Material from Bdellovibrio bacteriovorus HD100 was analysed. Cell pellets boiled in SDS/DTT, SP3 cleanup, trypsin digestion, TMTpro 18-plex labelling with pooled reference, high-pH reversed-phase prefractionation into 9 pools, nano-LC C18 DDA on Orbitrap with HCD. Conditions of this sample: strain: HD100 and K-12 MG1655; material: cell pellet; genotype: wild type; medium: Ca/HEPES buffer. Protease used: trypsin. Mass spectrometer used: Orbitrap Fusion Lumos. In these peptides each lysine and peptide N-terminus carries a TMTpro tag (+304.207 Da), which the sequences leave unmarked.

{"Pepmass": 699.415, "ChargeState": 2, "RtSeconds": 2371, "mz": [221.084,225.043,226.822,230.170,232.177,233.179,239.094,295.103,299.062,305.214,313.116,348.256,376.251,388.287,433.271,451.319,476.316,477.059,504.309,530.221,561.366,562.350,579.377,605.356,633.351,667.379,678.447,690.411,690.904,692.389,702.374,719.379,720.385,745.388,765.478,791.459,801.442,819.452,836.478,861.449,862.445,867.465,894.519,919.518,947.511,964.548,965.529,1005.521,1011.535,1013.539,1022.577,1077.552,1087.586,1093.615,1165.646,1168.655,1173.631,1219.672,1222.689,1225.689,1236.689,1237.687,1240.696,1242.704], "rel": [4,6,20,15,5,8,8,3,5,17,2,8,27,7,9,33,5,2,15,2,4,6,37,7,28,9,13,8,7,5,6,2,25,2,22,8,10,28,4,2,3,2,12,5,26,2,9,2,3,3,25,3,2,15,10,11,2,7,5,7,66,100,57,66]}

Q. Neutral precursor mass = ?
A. 1396.815 Da, obtained as 2 × (m/z − 1.00728).

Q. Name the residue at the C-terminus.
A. The residue is lysine (K).

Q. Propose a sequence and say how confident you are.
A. AGAESVQK
Match probability: 99%
Alternatives: none found

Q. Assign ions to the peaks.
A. intact tag at 305.21, a1 at 348.26, b1 at 376.25, b2 at 433.27, y1 at 451.32, a3 at 476.32, b3 at 504.31, y2-H2O at 561.37, y2-NH3 at 562.35, y2 at 579.38, a4 at 605.36, b4 at 633.35, y3 at 678.45, p-H2O(2+) at 690.41, p-NH3(2+) at 690.90, a5 at 692.39, b5-H2O at 702.37, b5 at 720.39, y4 at 765.48, a6 at 791.46, b6-H2O at 801.44, b6 at 819.45, y5 at 894.52, a7 at 919.52, b7 at 947.51, y7 at 1022.58

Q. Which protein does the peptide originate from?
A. Methyl-accepting transducer domain-containing protein (AZI85_11530, A0A150WCF4), residues 302 to 309; number of other genes with the same peptide: 2.

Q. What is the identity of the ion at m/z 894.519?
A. The ion observed at m/z 894.519 is y5. It represents the last 5 residues (ESVQK), charge 1+.

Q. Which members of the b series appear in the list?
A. b1, b2, b3, b4, b5, b6 and b7.